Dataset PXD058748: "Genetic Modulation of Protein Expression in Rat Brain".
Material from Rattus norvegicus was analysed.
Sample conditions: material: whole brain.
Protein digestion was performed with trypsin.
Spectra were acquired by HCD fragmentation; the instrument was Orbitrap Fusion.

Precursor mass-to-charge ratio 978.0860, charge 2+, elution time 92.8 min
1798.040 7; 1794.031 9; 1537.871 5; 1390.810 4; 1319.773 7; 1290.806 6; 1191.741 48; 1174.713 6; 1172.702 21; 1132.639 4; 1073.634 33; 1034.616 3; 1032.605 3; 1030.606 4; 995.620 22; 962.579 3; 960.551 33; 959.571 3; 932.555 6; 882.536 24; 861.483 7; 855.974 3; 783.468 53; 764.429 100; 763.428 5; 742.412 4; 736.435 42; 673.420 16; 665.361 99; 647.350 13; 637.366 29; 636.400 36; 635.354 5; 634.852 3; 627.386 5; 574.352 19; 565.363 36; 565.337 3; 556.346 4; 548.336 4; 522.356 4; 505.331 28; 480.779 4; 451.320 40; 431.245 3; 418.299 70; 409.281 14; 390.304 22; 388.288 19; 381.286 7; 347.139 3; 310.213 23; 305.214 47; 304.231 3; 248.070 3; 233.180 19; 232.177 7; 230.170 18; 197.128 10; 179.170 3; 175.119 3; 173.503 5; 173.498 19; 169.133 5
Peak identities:
169.13	internal VP-CO
197.13	internal VP
248.07	internal SC[+57.0215]
305.21	tag ion
310.21	internal PVL
347.14	internal SC[+57.0215]V
390.30	a1
409.28	internal VPVL
418.30	b1
451.32	y1
505.33	b2
548.34	y2-NH3
556.35	internal PVLVF
565.36	y2
627.39	internal PVLVFA
636.40	y3
637.37	a3
647.35	b3-H2O
665.36	b3
736.44	a4
764.43	b4
783.47	y4
861.48	b5
882.54	y5
932.56	a6
960.55	b6
995.62	y6
1073.63	b7
1172.70	b8
1174.71	y8-NH3
1191.74	y8
1290.81	y9
1319.77	b9
1390.81	b10
1537.87	y11
Leading candidate: [+304.2071]-LSC[+57.0215]VPVLVFANK[+304.2071]
ID confidence: very high, 99%
Molecular formula: C78[13C]14H153N17[15N]4O22S | Calculated mass: 1954.1571 Da | Precursor mass error: +0.2 ppm | Bond coverage: 11 of 11 | From protein: ADP-ribosylation factor-like protein 3 (Arl3, P37996) | Measured neutral mass: 1954.157 Da